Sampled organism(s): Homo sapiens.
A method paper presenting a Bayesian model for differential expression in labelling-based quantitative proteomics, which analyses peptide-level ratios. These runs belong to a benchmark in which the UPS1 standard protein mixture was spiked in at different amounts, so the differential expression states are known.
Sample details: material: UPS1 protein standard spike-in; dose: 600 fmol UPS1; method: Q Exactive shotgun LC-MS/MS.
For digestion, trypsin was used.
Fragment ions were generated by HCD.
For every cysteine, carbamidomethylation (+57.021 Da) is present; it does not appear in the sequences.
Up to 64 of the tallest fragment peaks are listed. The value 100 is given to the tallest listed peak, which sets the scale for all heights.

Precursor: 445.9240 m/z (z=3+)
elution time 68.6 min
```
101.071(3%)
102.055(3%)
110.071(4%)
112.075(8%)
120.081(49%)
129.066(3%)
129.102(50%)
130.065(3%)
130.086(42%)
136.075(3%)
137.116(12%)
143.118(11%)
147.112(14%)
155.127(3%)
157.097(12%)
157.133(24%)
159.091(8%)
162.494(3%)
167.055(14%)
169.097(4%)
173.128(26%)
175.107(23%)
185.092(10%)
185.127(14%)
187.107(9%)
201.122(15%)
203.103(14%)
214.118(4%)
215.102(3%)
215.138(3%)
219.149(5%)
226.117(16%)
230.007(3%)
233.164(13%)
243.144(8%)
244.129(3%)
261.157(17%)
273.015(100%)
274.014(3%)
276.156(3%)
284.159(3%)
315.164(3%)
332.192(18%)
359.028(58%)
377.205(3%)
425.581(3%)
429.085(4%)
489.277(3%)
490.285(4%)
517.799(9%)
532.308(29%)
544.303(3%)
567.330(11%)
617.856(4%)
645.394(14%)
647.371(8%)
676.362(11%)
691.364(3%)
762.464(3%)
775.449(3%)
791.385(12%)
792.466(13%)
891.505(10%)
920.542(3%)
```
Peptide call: TTVNKFLSLANK
Probability correct: 99%
Modified residues: none
Precursor error: -4.2 ppm
Matched intensity: 45%
Protein: U3 small nucleolar RNA-associated protein NOL7 (NOL7, Q9UMY1)
Position in protein: 206-217
Organism: Homo sapiens
Measured neutral mass: 1334.750 Da
Interpreted peaks: 147.112 y1; 261.157 y2; 332.192 y3; 532.308 y5; 645.394 y6; 792.466 y7; 920.542 y8; 517.799 y9^2+; 567.330 y10^2+; 617.856 y11^2+; 203.103 b2; 544.303 b5; 691.364 b6; 891.505 b8; 129.102 y1-18; 130.086 y1-17; 243.144 y2-18; 244.129 y2-17; 315.164 y3-17; 775.449 y7-17; 185.092 b2-18; 284.159 b3-18; 175.107 a2; 489.277 internal VNKF; 120.081 immonium F